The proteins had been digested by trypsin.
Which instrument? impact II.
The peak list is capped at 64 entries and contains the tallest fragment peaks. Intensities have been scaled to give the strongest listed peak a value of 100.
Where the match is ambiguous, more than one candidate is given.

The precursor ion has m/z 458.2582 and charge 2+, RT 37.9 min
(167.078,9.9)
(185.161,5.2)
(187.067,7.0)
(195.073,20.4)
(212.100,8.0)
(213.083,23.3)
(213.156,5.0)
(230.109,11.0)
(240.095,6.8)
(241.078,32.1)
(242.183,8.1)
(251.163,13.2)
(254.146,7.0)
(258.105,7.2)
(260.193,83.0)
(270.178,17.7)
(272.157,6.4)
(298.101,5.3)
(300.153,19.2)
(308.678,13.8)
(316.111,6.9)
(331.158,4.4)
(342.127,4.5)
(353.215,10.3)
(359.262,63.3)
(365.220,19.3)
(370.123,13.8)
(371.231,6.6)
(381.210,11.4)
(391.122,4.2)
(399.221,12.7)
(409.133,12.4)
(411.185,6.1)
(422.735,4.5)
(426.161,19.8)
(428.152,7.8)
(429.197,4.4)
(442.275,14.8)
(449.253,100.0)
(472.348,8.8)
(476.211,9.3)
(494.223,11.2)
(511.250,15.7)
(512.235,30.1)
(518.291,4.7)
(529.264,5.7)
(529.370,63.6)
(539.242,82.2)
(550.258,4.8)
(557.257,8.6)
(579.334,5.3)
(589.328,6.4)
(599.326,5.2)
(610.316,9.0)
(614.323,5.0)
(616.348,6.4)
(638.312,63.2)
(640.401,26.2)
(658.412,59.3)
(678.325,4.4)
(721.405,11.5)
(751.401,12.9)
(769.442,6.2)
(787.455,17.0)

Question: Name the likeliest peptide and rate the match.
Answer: QEEGIVLK (prob. 99%)

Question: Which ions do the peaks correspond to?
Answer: 260.193 y(2) | 359.262 y(3) | 472.348 y(4) | 529.370 y(5) | 658.412 y(6) | 787.455 y(7) | 258.105 b(2) | 557.257 b(5) | 640.401 y(6)-H2O | 769.442 y(7)-H2O | 240.095 b(2)-H2O | 241.078 b(2)-NH3 | 370.123 b(3)-NH3 | 426.161 b(4)-H2O | 539.242 b(5)-H2O | 638.312 b(6)-H2O | 751.401 b(7)-H2O | 230.109 a(2) | 529.264 a(5) | 449.253 p-H2O++ | 298.101 int EEG-H2O | 300.153 int EGI | 316.111 int EEG | 399.221 int EGIV | 429.197 int EEGI